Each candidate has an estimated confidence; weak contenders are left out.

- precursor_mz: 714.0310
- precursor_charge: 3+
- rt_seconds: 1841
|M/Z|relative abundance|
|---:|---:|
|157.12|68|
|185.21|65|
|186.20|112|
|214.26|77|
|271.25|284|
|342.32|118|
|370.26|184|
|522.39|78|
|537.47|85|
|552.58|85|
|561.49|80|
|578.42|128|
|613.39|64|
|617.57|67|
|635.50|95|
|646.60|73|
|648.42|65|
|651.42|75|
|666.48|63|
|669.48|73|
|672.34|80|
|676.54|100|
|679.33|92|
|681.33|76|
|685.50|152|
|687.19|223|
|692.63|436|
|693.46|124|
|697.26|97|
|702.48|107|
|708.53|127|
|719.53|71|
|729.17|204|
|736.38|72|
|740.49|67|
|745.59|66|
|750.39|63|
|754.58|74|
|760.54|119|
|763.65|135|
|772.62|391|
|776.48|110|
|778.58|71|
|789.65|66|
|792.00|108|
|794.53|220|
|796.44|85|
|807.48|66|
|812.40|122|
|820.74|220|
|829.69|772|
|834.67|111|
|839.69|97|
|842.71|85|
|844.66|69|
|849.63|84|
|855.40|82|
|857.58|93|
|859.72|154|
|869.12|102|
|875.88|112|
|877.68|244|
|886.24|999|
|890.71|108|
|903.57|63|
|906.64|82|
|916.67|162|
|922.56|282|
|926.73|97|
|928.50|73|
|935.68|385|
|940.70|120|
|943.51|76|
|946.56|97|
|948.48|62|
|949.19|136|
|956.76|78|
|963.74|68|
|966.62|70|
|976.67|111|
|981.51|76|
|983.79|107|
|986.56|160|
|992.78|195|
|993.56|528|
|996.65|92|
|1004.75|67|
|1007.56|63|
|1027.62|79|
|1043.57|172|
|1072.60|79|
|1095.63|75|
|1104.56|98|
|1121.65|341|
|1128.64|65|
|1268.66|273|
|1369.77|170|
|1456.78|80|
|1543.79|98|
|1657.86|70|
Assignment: GVNVINSSTFQAQTDFQKR, near certain, 99%
Chemical formula: C92H146N28O31
Error: +0.1 ppm
Explained intensity: 49%
Bonds covered: 14 of 18
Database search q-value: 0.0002
Observed mass: 2139.071 Da
Order taken from the database: G1-V2, F16-R19
Ion assignments: y4 578.42, y5 693.46, y6 794.53, y7 922.56, y8 993.56, y9 1121.65, y9++ 561.49, y10 1268.66, y11 1369.77, y11++ 685.50, y12 1456.78, y12++ 729.17, y13 1543.79, y13++ 772.62, y14 1657.86, y14++ 829.69, y15++ 886.24, y16++ 935.68, y17++ 992.78, b2 157.12, b3 271.25, b4 370.26, y6-H2O 776.48, y9-H2O++ 552.58, y13-H2O++ 763.65, y16-H2O++ 926.73, b7-H2O 666.48, a4 342.32, b18++ or y17-H2O++ 983.79

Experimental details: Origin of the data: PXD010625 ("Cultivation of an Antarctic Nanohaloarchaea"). The sample: run type: fraction series; organism: Candidatus Nanohaloarchaeum antarcticus with Halorubrum lacusprofundi (enrichment co-culture); material: cells (whole cell protein extract); extract: SDS-PAGE gel slice, in-gel trypsin digest; fraction: gel slice 52-95 kDa. Proteins were proteolysed with trypsin. Data were collected on Orbitrap Fusion Lumos. Fragment m/z values are accurate only to about 0.5.